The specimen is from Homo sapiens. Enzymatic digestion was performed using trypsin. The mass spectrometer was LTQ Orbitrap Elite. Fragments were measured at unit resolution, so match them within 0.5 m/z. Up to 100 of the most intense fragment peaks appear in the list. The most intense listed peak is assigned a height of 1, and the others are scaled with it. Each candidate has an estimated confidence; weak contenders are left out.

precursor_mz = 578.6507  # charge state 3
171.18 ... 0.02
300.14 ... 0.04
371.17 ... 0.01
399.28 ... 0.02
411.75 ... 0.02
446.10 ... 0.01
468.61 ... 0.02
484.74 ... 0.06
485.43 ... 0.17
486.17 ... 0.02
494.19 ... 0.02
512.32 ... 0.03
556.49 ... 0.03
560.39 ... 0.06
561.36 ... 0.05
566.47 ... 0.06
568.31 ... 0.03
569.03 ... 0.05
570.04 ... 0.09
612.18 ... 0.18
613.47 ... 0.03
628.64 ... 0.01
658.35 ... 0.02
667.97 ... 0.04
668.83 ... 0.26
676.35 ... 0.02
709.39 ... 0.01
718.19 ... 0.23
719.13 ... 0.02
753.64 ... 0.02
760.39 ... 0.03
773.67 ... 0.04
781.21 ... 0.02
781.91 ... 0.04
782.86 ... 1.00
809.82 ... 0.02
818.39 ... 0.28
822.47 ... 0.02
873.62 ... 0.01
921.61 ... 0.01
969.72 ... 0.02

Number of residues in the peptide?
It contains 17 residues.

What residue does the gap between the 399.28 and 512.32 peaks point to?
With a residue mass of 113.08, leucine or isoleucine (L/I) matches the gap of 113.04.

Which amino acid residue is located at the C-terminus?
That is lysine (K).

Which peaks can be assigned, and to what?
300.14 = b3, 399.28 = b4, 468.61 = y9 2+, 485.43 = b10 2+, 512.32 = b5, 568.31 = y11 2+, 612.18 = y12 2+, 668.83 = y13 2+, 718.19 = y14 2+, 782.86 = y15 2+, 818.39 = y16 2+

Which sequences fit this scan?
1. VAEVLSSLLGGEGHFSK[Label:2H(4)] [0.99]

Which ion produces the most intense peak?
The ion y15 2+ gives the peak at m/z 782.86; it corresponds to the last 15 residues (EVLSSLLGGEGHFSK), charge 2+.

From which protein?
FAST kinase domain-containing protein 2, mitochondrial (FASTKD2, Q9NYY8), residues 578 to 594.